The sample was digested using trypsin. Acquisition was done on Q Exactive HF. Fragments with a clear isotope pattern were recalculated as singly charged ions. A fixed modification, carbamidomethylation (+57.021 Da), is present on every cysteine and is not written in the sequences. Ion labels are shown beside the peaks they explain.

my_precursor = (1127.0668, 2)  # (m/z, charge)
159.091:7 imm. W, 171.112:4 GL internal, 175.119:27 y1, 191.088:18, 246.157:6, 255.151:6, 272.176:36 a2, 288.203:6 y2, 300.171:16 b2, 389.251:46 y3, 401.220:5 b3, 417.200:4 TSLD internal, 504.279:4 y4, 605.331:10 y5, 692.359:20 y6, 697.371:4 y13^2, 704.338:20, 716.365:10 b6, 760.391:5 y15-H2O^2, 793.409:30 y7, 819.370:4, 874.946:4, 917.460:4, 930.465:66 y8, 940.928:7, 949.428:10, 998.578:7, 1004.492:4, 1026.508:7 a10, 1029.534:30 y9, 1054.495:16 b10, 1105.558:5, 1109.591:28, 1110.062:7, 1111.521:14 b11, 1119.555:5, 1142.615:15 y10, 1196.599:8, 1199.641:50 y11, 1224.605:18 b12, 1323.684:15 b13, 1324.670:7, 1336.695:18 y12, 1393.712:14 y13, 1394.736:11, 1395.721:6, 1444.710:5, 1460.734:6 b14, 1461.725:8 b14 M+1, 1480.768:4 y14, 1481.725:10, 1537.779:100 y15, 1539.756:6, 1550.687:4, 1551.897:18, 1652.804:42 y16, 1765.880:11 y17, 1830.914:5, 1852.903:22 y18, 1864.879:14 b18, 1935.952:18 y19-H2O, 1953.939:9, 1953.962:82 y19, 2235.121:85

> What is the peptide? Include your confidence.
WITSLDGSGHGLVHTSTDTLR
ID confidence: firm

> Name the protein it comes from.
DUF5107 domain-containing protein (SRIMR7_07075, A0ABY3YV89), residues 275 to 295.

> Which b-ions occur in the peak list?
b2, b3, b6, b10, b11, b12, b13, b14 and b18.